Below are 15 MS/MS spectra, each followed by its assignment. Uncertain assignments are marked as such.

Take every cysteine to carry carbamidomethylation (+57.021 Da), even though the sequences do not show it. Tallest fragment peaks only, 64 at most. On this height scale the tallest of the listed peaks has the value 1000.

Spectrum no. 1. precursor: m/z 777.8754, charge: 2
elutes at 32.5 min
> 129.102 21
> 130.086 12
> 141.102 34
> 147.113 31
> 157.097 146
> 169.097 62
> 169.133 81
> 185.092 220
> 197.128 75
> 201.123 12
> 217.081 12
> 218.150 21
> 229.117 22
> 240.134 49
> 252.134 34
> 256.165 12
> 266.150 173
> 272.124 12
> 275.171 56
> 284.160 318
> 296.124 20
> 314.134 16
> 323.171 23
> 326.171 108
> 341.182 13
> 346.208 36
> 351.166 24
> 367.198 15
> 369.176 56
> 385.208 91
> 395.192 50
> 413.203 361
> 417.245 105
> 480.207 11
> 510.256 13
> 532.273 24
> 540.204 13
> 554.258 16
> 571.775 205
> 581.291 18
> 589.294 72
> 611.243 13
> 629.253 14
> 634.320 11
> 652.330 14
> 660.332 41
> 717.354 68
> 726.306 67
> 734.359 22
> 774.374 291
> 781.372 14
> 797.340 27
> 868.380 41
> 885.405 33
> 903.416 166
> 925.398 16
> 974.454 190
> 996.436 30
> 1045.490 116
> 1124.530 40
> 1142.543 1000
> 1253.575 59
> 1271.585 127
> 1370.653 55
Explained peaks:
y(1): 147.113
y(2): 218.150
y(3): 275.171
y(4): 346.208
y(5): 417.245
y(6): 532.273
y(7): 589.294
y(8): 660.332
y(9): 717.354
y(10): 774.374
y(11): 903.416
y(12): 974.454
y(13): 1045.490
y(14): 1142.543
y(14)^2: 571.775
y(15): 1271.585
y(16): 1370.653
y(17)^2: 734.359
b(2): 185.092
b(3): 284.160
b(4): 413.203
b(5): 510.256
b(6): 581.291
b(7): 652.330
b(8): 781.372
y(1)-H2O: 129.102
y(1)-NH3: 130.086
y(2)-NH3: 201.123
y(11)-H2O: 885.405
y(14)-H2O: 1124.530
y(15)-H2O: 1253.575
b(3)-H2O: 266.150
b(4)-H2O: 395.192
b(7)-H2O: 634.320
a(2): 157.097
a(3): 256.165
a(4): 385.208
int(PA-CO): 141.102
int(PA): 169.097
int(PV-CO): 169.133
int(PV): 197.128
int(VE): 229.117
int(PAA): 240.134
int(AAE): 272.124
int(PVE): 326.171
int(EPAA): 369.176
Potential peptides:
  SPVEPAAEGGAGDAAGAK (very high, 99%)
PTMs: none
Intensity explained: 92%

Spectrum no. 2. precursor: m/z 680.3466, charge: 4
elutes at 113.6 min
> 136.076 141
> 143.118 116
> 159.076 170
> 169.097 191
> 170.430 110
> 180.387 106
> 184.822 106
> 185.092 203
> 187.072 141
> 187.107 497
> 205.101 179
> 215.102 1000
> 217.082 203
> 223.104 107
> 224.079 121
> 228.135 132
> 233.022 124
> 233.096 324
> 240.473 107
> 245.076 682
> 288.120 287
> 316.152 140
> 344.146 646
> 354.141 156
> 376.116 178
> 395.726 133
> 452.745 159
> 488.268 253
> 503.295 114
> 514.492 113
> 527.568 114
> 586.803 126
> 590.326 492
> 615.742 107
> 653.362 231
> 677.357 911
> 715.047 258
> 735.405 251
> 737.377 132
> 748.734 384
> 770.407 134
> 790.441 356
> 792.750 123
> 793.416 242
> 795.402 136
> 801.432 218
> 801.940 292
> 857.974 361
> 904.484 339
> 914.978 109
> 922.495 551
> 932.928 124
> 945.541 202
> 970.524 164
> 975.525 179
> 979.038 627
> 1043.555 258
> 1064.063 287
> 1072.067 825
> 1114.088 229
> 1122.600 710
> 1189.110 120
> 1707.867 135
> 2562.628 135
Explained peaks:
y(4): 503.295
y(5): 590.326
y(6): 677.357
y(7): 790.441
y(7)^2: 395.726
y(8): 904.484
y(8)^2: 452.745
y(9): 975.525
y(9)^2: 488.268
y(14)^2: 801.432
y(15)^2: 857.974
y(16)^2: 922.495
y(17)^2: 979.038
y(18)^2: 1043.555
y(19)^2: 1072.067
y(19)^3: 715.047
y(20)^2: 1122.600
y(20)^3: 748.734
b(2): 215.102
b(3): 344.146
y(17)-NH3^2: 970.524
y(20)-NH3^2: 1114.088
a(2): 187.107
a(3): 316.152
int(TG): 159.076
int(GE): 187.072
int(MT-CO): 205.101
int(DE-CO): 217.082
int(NL): 228.135
int(MT): 233.096
int(DE): 245.076
int(TGE): 288.120
int(DEM): 376.116
y(14)^2 M+1: 801.940
Potential peptides:
  VDEMTGELEILREEVANLSSAREK (very high, 99%)
PTMs: none
Intensity explained: 74%

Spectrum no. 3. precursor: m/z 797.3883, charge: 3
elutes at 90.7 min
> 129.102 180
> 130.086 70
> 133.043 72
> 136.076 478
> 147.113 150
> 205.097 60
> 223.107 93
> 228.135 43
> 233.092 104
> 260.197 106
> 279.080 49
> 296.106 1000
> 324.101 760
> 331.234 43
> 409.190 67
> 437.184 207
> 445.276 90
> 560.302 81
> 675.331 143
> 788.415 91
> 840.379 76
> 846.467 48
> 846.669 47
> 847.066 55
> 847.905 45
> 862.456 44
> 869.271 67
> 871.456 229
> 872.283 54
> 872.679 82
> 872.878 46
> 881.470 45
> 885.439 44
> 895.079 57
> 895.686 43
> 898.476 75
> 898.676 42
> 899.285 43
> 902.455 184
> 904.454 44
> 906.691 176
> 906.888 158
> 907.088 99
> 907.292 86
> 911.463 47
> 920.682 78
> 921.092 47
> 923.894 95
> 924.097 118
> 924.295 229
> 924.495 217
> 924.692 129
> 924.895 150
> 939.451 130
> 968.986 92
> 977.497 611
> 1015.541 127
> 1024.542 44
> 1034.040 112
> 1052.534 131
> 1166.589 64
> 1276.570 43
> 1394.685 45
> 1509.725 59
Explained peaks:
y(1): 147.113
y(2): 260.197
y(3): 331.234
y(4): 445.276
y(5): 560.302
y(6): 675.331
y(7): 788.415
y(8): 902.455
y(9): 1015.541
y(16)^2: 871.456
y(18)^2: 977.497
y(19)^2: 1034.040
b(2): 324.101
b(3): 437.184
b(11): 1276.570
y(1)-H2O: 129.102
y(1)-NH3: 130.086
y(8)-NH3: 885.439
y(16)-H2O^2: 862.456
y(18)-NH3^2: 968.986
a(1): 133.043
a(2): 296.106
a(3): 409.190
int(IN): 228.135
immonium Y: 136.076
Potential peptides:
  CYIPDERDGLGVINIDDNALK (high, 90%)
PTMs: only the fixed ones
Intensity explained: 61%

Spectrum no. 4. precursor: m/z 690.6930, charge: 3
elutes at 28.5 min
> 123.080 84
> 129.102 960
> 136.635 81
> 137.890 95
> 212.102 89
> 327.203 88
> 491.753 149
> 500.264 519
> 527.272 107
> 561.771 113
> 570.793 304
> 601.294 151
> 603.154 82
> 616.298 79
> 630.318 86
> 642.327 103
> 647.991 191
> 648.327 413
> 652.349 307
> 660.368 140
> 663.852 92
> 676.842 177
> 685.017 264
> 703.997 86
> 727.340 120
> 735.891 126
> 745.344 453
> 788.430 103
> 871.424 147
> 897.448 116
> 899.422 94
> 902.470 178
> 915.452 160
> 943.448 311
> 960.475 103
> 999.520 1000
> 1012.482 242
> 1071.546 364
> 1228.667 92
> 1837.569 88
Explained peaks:
y(5): 660.368
y(6): 788.430
y(7): 902.470
y(8): 999.520
y(8)^2: 500.264
y(10): 1228.667
y(17)^3: 652.349
b(5): 601.294
b(7): 745.344
b(9): 943.448
b(10): 1071.546
y(1)-H2O: 129.102
y(8)-NH3^2: 491.753
b(7)-H2O: 727.340
b(10)-H2O^2: 527.272
a(9): 915.452
prec-NH3^3: 685.017
int(PN): 212.102
int(PTK): 327.203
Potential peptides:
  DLRTDGSPTKPNQVEREK (high, 90%)
PTMs: none
Intensity explained: 66%

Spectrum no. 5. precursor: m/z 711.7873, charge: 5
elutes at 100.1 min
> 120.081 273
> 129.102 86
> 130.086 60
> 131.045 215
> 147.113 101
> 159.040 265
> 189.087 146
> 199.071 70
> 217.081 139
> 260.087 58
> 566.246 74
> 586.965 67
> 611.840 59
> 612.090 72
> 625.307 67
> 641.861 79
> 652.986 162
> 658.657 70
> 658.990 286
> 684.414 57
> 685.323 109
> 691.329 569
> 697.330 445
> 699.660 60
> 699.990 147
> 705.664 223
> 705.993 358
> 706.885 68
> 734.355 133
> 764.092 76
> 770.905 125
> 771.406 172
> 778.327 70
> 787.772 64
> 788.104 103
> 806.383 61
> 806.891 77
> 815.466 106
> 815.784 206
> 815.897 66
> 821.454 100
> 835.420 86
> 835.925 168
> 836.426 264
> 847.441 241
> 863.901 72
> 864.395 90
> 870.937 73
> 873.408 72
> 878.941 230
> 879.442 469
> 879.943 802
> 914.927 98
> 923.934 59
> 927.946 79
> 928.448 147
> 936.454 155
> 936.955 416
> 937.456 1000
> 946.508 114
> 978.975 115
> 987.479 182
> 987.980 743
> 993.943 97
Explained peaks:
y(1): 147.113
y(6): 734.355
y(7): 847.441
y(8): 946.508
b(22)^3: 764.092
b(23)^3: 787.772
b(24)^3: 821.454
y(1)-H2O: 129.102
y(1)-NH3: 130.086
immonium F: 120.081
b(23)^3 M+1: 788.104
Potential peptides:
  RLSDLIHGASINKPVSRSASVTATFVLEDLTEK (low, 60%)

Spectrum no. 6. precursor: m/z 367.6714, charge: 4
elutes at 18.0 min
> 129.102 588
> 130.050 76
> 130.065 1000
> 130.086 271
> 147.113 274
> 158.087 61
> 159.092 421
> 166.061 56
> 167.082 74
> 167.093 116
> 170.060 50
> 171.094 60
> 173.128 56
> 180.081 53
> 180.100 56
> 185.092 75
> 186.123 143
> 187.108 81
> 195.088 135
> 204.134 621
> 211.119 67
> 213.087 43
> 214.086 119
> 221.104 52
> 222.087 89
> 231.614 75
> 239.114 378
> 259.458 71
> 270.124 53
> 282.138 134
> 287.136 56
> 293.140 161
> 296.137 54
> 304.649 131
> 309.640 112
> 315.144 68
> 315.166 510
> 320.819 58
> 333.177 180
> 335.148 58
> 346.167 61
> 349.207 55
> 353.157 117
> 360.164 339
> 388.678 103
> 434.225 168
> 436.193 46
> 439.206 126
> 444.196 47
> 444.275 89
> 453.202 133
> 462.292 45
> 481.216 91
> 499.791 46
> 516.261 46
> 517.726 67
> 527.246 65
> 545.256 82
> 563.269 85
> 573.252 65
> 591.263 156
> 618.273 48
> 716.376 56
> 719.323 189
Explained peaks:
y(1): 147.113
y(2): 204.134
y(3): 333.177
y(3)^2: 167.093
y(4): 434.225
y(5): 563.269
y(5)^2: 282.138
y(7)^2: 439.206
b(2): 239.114
b(3): 353.157
b(5): 591.263
b(5)^2: 296.137
b(6): 719.323
b(6)^2: 360.164
b(7)^2: 453.202
b(8)^2: 517.726
y(1)-H2O: 129.102
y(1)-NH3: 130.086
y(2)-H2O: 186.123
y(2)-NH3: 187.108
y(3)-H2O: 315.166
y(3)-H2O^2: 158.087
y(5)-H2O: 545.256
b(2)-H2O: 221.104
b(3)-H2O: 335.148
b(4)-H2O: 436.193
b(5)-H2O: 573.252
b(7)-H2O^2: 444.196
a(2): 211.119
int(QW): 315.144
int(NTHQ): 481.216
immonium W: 159.092
Potential peptides:
  THNTHQWETEGK (very high, 99%)
PTMs: none
Intensity explained: 64%

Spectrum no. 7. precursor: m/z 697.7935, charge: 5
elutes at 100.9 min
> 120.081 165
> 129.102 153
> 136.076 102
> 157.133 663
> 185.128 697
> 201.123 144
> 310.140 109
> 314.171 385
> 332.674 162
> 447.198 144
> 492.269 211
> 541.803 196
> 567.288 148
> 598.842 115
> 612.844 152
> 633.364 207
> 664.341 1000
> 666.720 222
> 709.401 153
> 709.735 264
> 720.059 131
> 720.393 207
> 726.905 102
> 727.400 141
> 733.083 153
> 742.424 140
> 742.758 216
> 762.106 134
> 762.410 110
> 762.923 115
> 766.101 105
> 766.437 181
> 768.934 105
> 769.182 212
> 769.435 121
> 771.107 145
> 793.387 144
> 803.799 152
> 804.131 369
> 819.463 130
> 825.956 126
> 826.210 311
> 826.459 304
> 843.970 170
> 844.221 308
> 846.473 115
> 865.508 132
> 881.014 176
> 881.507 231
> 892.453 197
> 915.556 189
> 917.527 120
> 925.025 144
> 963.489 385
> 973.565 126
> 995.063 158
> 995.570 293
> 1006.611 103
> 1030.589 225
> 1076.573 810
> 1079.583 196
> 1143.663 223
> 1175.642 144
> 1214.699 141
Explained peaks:
y(5): 567.288
y(6): 664.341
y(6)^2: 332.674
y(7): 793.387
y(8): 892.453
y(9): 963.489
y(10): 1076.573
y(11): 1175.642
y(17)^2: 925.025
y(20)^2: 1079.583
y(20)^3: 720.059
b(2): 185.128
b(3): 314.171
b(19)^2: 973.565
b(23)^3: 803.799
y(1)-H2O: 129.102
y(2)-NH3: 201.123
a(2): 157.133
int(PPD): 310.140
int(HPPD): 447.198
y(20)^3 M+1: 720.393
b(23)^3 M+1: 804.131
Potential peptides:
  LAEVPGRLGALLHPPDPIVINHVIAVEPPHDAK (high, 90%)
PTMs: none
Intensity explained: 48%

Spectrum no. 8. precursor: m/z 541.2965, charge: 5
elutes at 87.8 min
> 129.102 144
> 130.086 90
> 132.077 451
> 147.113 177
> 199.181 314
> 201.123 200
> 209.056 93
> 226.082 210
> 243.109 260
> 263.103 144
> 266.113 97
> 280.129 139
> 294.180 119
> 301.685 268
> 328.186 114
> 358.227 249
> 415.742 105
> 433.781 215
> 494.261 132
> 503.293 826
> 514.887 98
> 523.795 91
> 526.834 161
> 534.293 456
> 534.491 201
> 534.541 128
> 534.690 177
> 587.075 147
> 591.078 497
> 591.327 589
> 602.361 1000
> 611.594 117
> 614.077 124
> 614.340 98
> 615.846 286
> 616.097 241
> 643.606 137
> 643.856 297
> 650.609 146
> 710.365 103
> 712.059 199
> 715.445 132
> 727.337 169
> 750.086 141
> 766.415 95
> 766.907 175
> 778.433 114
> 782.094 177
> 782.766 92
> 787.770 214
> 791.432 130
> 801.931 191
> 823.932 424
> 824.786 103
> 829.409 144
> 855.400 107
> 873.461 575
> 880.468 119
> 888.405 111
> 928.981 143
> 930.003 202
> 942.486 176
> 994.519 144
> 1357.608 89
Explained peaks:
y(1): 147.113
y(4): 503.293
y(5): 602.361
y(5)^2: 301.685
y(6): 715.445
y(6)^2: 358.227
y(7)^2: 415.742
y(14)^2: 801.931
y(18)^3: 712.059
y(20)^3: 787.770
b(2): 243.109
b(17)^2: 994.519
y(1)-H2O: 129.102
y(1)-NH3: 130.086
y(2)-NH3: 201.123
y(8)-NH3: 942.486
b(2)-NH3: 226.082
int(DIV): 328.186
Potential peptides:
  NQVNIYRLVTARSVEEDIVERAK (high, 90%)
PTMs: none
Intensity explained: 35%

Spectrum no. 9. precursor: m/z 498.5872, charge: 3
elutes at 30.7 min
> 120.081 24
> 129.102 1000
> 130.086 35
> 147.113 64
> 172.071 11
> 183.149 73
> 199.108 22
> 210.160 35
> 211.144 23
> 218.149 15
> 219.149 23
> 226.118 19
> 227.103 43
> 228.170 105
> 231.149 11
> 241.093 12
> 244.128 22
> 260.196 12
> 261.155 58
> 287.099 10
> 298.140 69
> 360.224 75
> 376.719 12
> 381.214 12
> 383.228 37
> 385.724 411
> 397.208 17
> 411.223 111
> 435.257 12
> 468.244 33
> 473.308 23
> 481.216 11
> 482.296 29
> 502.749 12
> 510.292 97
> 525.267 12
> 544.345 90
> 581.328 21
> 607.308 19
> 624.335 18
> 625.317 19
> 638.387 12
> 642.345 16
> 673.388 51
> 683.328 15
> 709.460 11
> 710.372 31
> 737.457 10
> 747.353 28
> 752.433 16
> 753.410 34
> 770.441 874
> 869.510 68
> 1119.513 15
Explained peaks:
y(1): 147.113
y(2): 260.196
y(6): 747.353
y(8)^2: 502.749
y(9): 1119.513
y(11)^2: 683.328
y(1)-H2O: 129.102
y(1)-NH3: 130.086
immonium F: 120.081
Potential peptides:
  KFVDEKDDEQIK (moderate, 70%)
  KVFDEKDDEQIK (very low, 20%)
The order of two neighbouring residues is in doubt.

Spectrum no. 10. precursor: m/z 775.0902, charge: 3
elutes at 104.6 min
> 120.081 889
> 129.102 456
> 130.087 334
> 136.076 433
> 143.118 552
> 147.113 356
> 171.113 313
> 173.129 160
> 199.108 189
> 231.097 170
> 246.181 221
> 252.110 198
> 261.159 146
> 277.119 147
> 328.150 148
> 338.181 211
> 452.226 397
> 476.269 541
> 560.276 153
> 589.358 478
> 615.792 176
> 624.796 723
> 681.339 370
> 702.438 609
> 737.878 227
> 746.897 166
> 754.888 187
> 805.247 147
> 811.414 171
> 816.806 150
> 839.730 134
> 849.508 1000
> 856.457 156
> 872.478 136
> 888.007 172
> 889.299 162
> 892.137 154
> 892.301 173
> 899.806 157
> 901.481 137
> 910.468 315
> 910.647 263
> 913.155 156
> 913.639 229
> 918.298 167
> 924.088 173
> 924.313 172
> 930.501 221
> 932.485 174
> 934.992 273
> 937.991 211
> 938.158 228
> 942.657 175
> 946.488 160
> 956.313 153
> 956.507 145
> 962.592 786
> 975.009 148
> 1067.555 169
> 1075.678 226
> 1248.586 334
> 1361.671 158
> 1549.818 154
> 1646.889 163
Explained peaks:
y(1): 147.113
y(2): 246.181
y(4): 476.269
y(5): 589.358
y(6): 702.438
y(7): 849.508
y(8): 962.592
y(9): 1075.678
y(14): 1646.889
b(3): 338.181
b(4): 452.226
b(10)^2: 560.276
b(11): 1248.586
b(11)^2: 624.796
b(12): 1361.671
b(12)^2: 681.339
b(13)^2: 737.878
b(14)^2: 811.414
y(1)-H2O: 129.102
y(1)-NH3: 130.087
b(11)-H2O^2: 615.792
a(2): 173.129
int(PT-CO): 171.113
int(PT): 199.108
int(TE): 231.097
int(HN): 252.110
int(LF): 261.159
int(PTE): 328.150
immonium F: 120.081
Potential peptides:
  VTHNPKPTEDEILFILTEVK (very high, 99%)
PTMs: none
Intensity explained: 60%

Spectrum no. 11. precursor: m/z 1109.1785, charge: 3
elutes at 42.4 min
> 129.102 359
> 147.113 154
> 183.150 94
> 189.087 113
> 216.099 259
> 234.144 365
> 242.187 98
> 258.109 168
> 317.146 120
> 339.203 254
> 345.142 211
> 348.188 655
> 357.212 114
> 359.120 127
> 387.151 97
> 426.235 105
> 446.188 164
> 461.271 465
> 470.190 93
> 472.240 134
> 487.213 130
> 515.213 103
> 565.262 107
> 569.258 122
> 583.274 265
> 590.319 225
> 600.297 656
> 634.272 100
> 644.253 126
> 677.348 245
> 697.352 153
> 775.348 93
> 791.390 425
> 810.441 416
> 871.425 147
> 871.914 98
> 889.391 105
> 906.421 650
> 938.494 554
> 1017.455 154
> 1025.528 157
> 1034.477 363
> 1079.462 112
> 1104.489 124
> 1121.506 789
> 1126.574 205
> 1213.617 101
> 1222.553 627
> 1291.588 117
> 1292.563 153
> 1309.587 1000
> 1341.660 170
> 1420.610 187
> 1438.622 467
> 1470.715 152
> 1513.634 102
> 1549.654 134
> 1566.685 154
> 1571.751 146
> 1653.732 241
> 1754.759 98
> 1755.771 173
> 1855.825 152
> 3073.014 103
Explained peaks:
y(1): 147.113
y(2): 234.144
y(3): 348.188
y(4): 461.271
y(5): 590.319
y(6): 677.348
y(7): 791.390
y(8): 906.421
y(9): 1034.477
y(10): 1121.506
y(11): 1222.553
y(12): 1309.587
y(13): 1438.622
y(14): 1566.685
y(15): 1653.732
y(16): 1754.759
y(17): 1855.825
b(2): 242.187
b(3): 357.212
b(4): 472.240
b(5): 600.297
b(6): 697.352
b(7): 810.441
b(8): 938.494
b(9): 1025.528
b(10): 1126.574
b(11): 1213.617
b(12): 1341.660
b(13): 1470.715
b(14): 1571.751
y(1)-H2O: 129.102
y(8)-NH3: 889.391
y(9)-NH3: 1017.455
y(10)-NH3: 1104.489
y(12)-H2O: 1291.588
y(12)-NH3: 1292.563
y(13)-H2O: 1420.610
y(14)-NH3: 1549.654
b(3)-H2O: 339.203
b(5)-NH3: 583.274
b(16)-H2O^2: 871.425
b(16)-NH3^2: 871.914
int(ST): 189.087
int(QS): 216.099
int(QE): 258.109
int(QST): 317.146
int(SQE): 345.142
int(DDQ): 359.120
int(PIQS): 426.235
int(TSQE): 446.188
int(KDDQ): 487.213
y(16) M+1: 1755.771
Potential peptides:
  LKDDQPIQSTSQETTSQESTSQDNSELNSK (very high, 99%)
PTMs: none
Intensity explained: 92%

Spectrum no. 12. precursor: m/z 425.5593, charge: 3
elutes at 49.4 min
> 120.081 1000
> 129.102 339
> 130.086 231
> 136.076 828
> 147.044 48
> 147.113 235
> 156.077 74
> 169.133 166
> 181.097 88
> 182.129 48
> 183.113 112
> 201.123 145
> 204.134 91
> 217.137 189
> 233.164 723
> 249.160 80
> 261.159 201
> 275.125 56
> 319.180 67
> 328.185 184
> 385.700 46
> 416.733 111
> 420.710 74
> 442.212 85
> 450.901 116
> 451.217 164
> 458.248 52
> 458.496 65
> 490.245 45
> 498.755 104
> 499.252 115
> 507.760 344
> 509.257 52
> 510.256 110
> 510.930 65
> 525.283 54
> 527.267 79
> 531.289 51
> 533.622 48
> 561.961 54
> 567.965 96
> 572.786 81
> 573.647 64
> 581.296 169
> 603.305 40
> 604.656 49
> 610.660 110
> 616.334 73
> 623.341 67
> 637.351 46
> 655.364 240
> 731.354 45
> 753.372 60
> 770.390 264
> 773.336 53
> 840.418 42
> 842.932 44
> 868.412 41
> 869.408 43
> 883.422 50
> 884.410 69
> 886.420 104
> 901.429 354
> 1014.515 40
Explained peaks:
y(1): 147.113
y(5): 655.364
y(5)^2: 328.185
y(6): 770.390
y(6)^2: 385.700
y(7): 901.429
y(7)^2: 451.217
y(8): 1014.515
y(8)^2: 507.760
y(9)^2: 581.296
b(2): 261.159
y(1)-H2O: 129.102
y(1)-NH3: 130.086
y(5)-H2O: 637.351
y(5)-H2O^2: 319.180
y(7)-H2O: 883.422
y(7)-NH3: 884.410
y(7)-H2O^2: 442.212
y(8)-H2O^2: 498.755
y(8)-NH3^2: 499.252
y(9)-NH3^2: 572.786
a(2): 233.164
int(TRNH): 509.257
immonium F: 120.081
Potential peptides:
  LFLMDTRNHK (very high, 99%)
PTMs: none
Intensity explained: 58%

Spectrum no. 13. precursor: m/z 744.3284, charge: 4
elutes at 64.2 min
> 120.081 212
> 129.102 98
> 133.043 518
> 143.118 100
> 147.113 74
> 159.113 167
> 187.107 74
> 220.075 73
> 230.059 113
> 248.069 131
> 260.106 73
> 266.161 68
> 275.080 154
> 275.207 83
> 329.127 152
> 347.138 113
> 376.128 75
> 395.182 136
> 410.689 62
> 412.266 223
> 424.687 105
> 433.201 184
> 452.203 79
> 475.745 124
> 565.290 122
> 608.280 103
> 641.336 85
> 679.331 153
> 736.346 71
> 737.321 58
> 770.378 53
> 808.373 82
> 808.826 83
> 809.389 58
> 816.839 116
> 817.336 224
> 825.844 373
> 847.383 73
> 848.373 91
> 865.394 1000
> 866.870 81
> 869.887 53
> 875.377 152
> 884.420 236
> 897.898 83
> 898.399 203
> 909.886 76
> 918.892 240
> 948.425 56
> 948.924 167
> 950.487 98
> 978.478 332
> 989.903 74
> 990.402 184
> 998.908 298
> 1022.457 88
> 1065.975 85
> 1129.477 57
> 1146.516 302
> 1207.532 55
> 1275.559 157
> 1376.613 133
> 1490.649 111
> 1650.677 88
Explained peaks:
y(1): 147.113
y(2): 275.207
y(3): 412.266
y(5): 641.336
y(6): 770.378
y(7): 884.420
y(9): 1146.516
y(10): 1275.559
y(11): 1376.613
y(12): 1490.649
y(13): 1650.677
y(13)^2: 825.844
y(14)^2: 875.377
y(15)^2: 918.892
y(16)^2: 998.908
b(3): 395.182
b(4): 452.203
b(5): 565.290
b(6): 679.331
b(7): 808.373
b(8): 865.394
b(8)^2: 433.201
b(9): 978.478
y(1)-H2O: 129.102
y(12)-NH3^2: 737.321
y(13)-H2O^2: 816.839
y(13)-NH3^2: 817.336
y(14)-NH3^2: 866.870
y(15)-H2O^2: 909.886
y(16)-H2O^2: 989.903
y(16)-NH3^2: 990.402
b(8)-H2O: 847.383
b(8)-NH3: 848.373
b(8)-NH3^2: 424.687
b(11)-H2O: 1207.532
a(9): 950.487
int(SV-CO): 159.113
int(SV): 187.107
int(CS-CO): 220.075
int(CS-H2O): 230.059
int(CS): 248.069
int(VC): 260.106
int(HK): 266.161
int(CN): 275.080
int(CSV-H2O): 329.127
int(CSV): 347.138
int(CNT): 376.128
immonium F: 120.081
immonium C(cam): 133.043
Potential peptides:
  AWHGLNEGICSVCNTEFDNENDHKK (very high, 99%)
PTMs: only the fixed ones
Intensity explained: 85%

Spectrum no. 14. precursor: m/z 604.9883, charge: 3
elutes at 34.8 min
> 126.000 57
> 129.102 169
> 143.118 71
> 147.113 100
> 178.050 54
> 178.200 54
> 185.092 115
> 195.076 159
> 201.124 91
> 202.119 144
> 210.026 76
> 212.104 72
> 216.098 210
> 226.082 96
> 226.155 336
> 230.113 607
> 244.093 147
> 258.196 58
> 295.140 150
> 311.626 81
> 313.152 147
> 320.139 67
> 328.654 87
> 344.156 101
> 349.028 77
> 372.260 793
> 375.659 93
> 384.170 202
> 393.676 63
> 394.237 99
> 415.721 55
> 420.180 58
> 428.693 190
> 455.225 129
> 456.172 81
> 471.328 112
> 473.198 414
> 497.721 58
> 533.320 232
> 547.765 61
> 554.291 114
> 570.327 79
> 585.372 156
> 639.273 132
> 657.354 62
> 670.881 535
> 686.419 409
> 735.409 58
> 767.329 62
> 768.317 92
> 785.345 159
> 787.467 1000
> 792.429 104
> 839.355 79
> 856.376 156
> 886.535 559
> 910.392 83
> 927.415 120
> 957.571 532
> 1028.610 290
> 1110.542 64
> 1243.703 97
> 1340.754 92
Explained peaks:
y(1): 147.113
y(3): 372.260
y(4): 471.328
y(5): 585.372
y(6): 686.419
y(7): 787.467
y(7)^2: 394.237
y(8): 886.535
y(9): 957.571
y(10): 1028.610
y(12): 1243.703
y(13): 1340.754
y(13)^2: 670.881
y(15)^2: 792.429
b(2): 230.113
b(3): 344.156
b(4): 473.198
b(7): 785.345
b(8): 856.376
b(9): 927.415
y(1)-H2O: 129.102
y(11)-NH3^2: 570.327
b(2)-H2O: 212.104
b(4)-NH3: 456.172
b(6)-H2O: 639.273
b(7)-H2O: 767.329
b(7)-NH3: 768.317
b(8)-NH3: 839.355
b(9)-NH3: 910.392
a(2): 202.119
int(PS): 185.092
int(VT): 201.124
int(SQ): 216.098
int(NE-H2O): 226.082
int(PK): 226.155
int(NE): 244.093
int(PSQ-H2O): 295.140
int(PSQ): 313.152
int(PSQAA): 455.225
int(PSQAAV): 554.291
Potential peptides:
  TQNEPSQAAVTTNVPKK (very high, 99%)
PTMs: none
Intensity explained: 81%

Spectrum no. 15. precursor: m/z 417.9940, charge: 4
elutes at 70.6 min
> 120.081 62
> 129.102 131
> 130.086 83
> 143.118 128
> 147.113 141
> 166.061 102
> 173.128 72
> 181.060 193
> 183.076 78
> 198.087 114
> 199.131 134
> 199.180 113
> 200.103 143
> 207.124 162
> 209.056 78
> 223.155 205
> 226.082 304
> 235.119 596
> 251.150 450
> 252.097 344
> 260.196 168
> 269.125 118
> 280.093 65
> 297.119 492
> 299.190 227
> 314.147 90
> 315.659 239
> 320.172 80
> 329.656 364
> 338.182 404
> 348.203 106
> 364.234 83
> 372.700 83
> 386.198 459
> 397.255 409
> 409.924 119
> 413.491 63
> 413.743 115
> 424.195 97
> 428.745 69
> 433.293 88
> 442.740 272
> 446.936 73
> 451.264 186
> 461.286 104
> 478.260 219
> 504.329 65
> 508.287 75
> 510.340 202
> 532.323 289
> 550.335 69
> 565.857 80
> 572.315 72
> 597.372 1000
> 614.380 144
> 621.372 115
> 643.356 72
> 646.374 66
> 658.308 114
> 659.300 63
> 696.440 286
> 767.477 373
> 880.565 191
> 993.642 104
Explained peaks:
y(1): 147.113
y(2): 260.196
y(3): 397.255
y(3)^2: 199.131
y(4): 510.340
y(5): 597.372
y(5)^2: 299.190
y(6): 696.440
y(7): 767.477
y(8): 880.565
y(9): 993.642
y(10)^2: 565.857
y(11)^2: 614.380
y(11)^3: 409.924
b(3): 314.147
b(14)^3: 508.287
y(1)-H2O: 129.102
y(1)-NH3: 130.086
b(2)-NH3: 226.082
b(3)-NH3: 297.119
b(4)-H2O: 424.195
b(6)-H2O: 658.308
b(6)-H2O^2: 329.656
b(7)-H2O^2: 386.198
b(8)-H2O^2: 442.740
b(9)-H2O^2: 478.260
prec-H2O^4: 413.491
int(AQ): 200.103
int(PH-CO): 207.124
int(HL-CO): 223.155
int(PH): 235.119
int(HL): 251.150
int(SLH-H2O): 320.172
int(SLH): 338.182
int(PHL): 348.203
int(HLI): 364.234
int(SLHL): 451.264
int(PHLI): 461.286
int(PHLIA): 532.323
prec-H2O^4 M+1: 413.743
Potential peptides:
  QNAQPHLIAVSLHLK (very high, 99%)
PTMs: none
Intensity explained: 78%

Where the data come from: Source organism: Trichoplusia ni. Digestion of the proteins employed trypsin. Fragmentation by HCD; spectra measured on Orbitrap Exploris 480.